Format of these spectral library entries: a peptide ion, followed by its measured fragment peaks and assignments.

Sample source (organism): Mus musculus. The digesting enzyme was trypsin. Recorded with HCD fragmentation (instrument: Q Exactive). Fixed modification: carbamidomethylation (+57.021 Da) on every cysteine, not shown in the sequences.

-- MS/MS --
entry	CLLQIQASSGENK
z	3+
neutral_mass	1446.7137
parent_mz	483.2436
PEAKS
> 101.071 <45> "imm. Q"
> 102.055 <24> "imm. E"
> 104.107 <12>
> 112.087 <22>
> 114.091 <24>
> 119.081 <16>
> 120.080 <83>
> 129.065 <14>
> 129.102 <100> "y1-H2O"
> 130.085 <22> "y1-NH3"
> 136.075 <56>
> 141.065 <14>
> 147.112 <30> "y1"
> 157.096 <20>
> 175.118 <70>
> 183.112 <18>
> 185.164 <20>
> 187.143 <17>
> 199.179 <18>
> 201.122 <15>
> 205.397 <89>
> 205.410 <65>
> 215.103 <15>
> 219.148 <13>
> 226.118 <16>
> 228.145 <15>
> 242.149 <30>
> 243.096 <12>
> 244.129 <12> "y2-NH3"
> 246.126 <50> "a2"
> 249.160 <12>
> 261.155 <42> "y2"
> 265.598 <12>
> 272.135 <14>
> 274.121 <51> "b2"
> 289.160 <17>
> 302.877 <26>
> 319.619 <17>
> 351.068 <14>
> 365.084 <16>
> 376.185 <12>
> 387.204 <54> "b3"
> 394.092 <14>
> 395.094 <66>
> 436.229 <20>
> 440.130 <13>
> 447.219 <13> "y4"
> 453.136 <15>
> 465.219 <79>
> 505.250 <13>
> 515.263 <59> "b4"
> 523.261 <35>
> 534.250 <26> "y5"
> 565.308 <17>
> 609.334 <21>
> 609.789 <22>
> 621.282 <24> "y6"
> 659.334 <13>
> 660.334 <14>
> 665.306 <12>
> 692.317 <29> "y7"
> 722.408 <12>
> 753.331 <18>
> 803.349 <12> "y8-NH3"
Conf.: 0.99

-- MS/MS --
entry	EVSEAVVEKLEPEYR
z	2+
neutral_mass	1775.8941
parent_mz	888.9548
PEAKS
> 129.102 <18>
> 136.075 <18> "imm. Y"
> 168.064 <9>
> 175.118 <20> "y1"
> 183.112 <17>
> 199.070 <15> "int(SE-H2O)"
> 201.086 <10> "int(EA)"
> 201.123 <43> "a2"
> 217.081 <21> "int(SE)"
> 229.117 <16> "b2"
> 240.133 <14>
> 288.118 <50> "int(SEA)"
> 297.154 <15>
> 298.140 <16> "b3-H2O"
> 300.155 <8> "int(EAV)"
> 302.872 <38>
> 321.151 <9> "y2-NH3"
> 338.182 <57> "y2"
> 369.176 <14>
> 382.243 <11>
> 387.189 <16> "int(VSEA)"
> 392.346 <9>
> 399.223 <10> "int(EAVV)"
> 409.170 <14>
> 410.239 <12>
> 410.678 <8>
> 417.161 <10>
> 427.179 <21> "b4-H2O"
> 445.192 <12> "b4"
> 447.231 <8>
> 468.247 <9>
> 486.253 <10> "b9^2"
> 488.234 <14> "a5"
> 498.220 <36> "b5-H2O"
> 516.230 <58> "b5"
> 564.276 <100> "y4"
> 570.275 <14>
> 581.807 <10> "y9^2"
> 597.285 <28> "b6-H2O"
> 615.298 <24> "b6"
> 667.364 <13>
> 675.306 <12> "y5-H2O"
> 687.943 <12>
> 693.318 <43> "y5"
> 712.309 <12>
> 774.897 <15> "y13^2"
> 775.400 <27> "y13^2+i"
> 806.403 <63> "y6"
> 813.364 <16>
> 824.444 <10>
> 870.396 <10>
> 880.445 <18> "p-NH3^2"
> 920.425 <11>
> 934.497 <79> "y7"
> 999.439 <18>
> 1045.526 <10> "y8-H2O"
> 1063.541 <92> "y8"
> 1162.607 <97> "y9"
> 1213.630 <18> "b11"
> 1261.677 <55> "y10"
> 1267.564 <15>
> 1300.531 <11>
> 1332.710 <29> "y11"
> 1548.786 <22> "y13"
Conf.: 0.99

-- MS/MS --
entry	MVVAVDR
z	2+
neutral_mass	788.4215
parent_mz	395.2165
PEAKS
> 56.050 <17>
> 61.011 <5>
> 70.065 <41>
> 72.081 <42> "imm. V"
> 74.060 <6>
> 84.045 <11>
> 84.081 <24>
> 86.097 <100>
> 86.100 <5>
> 102.055 <9>
> 104.053 <35> "imm. M"
> 110.071 <9>
> 112.075 <5>
> 112.087 <7> "imm. R-NH3"
> 112.112 <7>
> 116.070 <4>
> 120.080 <10>
> 129.102 <23>
> 130.086 <11>
> 136.075 <8>
> 141.065 <4>
> 141.101 <4>
> 143.117 <14>
> 147.112 <13>
> 158.092 <5> "y1-NH3"
> 158.099 <40>
> 169.133 <7>
> 171.076 <8>
> 171.112 <8>
> 171.148 <5>
> 175.118 <46> "y1"
> 197.127 <11>
> 199.070 <4>
> 199.179 <5>
> 202.107 <5>
> 203.120 <99> "a2"
> 206.074 <11>
> 206.088 <29>
> 206.098 <9>
> 206.107 <7>
> 206.116 <7>
> 206.124 <6>
> 215.139 <4>
> 231.115 <25> "b2"
> 260.196 <3>
> 270.107 <7>
> 273.118 <7> "y2-NH3"
> 302.873 <7>
> 312.153 <5>
> 320.934 <4>
> 338.669 <7>
> 361.896 <5>
> 363.212 <3>
> 383.191 <5>
> 389.213 <11> "y3"
> 415.694 <5>
> 417.142 <4>
> 460.250 <33> "y4"
> 478.268 <5>
> 529.297 <3>
> 559.318 <65> "y5"
> 612.333 <5>
> 658.385 <11> "y6"
> 676.330 <5>
Conf.: 0.99